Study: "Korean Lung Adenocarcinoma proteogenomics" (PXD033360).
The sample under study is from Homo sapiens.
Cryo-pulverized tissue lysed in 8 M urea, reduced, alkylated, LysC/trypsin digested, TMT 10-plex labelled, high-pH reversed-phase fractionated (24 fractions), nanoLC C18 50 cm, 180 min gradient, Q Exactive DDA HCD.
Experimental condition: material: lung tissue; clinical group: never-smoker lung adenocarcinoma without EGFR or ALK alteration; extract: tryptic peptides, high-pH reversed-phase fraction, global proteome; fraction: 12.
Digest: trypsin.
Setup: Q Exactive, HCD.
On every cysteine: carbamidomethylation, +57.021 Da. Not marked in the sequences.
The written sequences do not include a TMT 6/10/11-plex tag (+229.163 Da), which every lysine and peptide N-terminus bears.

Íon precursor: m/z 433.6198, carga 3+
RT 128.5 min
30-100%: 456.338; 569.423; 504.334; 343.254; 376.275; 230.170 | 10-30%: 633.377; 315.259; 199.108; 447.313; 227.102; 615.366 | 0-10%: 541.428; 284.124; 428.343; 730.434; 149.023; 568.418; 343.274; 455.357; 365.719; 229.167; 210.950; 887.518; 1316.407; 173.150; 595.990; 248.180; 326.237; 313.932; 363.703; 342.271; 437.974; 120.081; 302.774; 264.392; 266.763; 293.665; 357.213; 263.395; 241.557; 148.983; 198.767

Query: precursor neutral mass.
It is 1297.838 Da, since (m/z − 1.00728) × 3 gives that value.

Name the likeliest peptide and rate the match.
{"IILPEGAK": "99%"}

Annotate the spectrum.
{"456.338": "b2", "569.423": "b3", "504.334": "y3", "343.254": "b1", "376.275": "y1", "230.170": "cleaved tag", "633.377": "y4", "315.259": "a1", "199.108": "int PE-CO", "447.313": "y2", "227.102": "int PE", "615.366": "y4-H2O", "541.428": "a3", "284.124": "int PEG", "428.343": "a2", "730.434": "y5", "365.719": "y5^2"}

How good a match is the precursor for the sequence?
We calculate m/z 433.6198, so the error is 0.0 ppm.

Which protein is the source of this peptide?
Dolichyl-diphosphooligosaccharide--protein glycosyltransferase subunit 1 (RPN1, P04843), residues 372 to 379.

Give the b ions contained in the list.
b1, b2 and b3.

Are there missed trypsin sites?
The peptide contains none.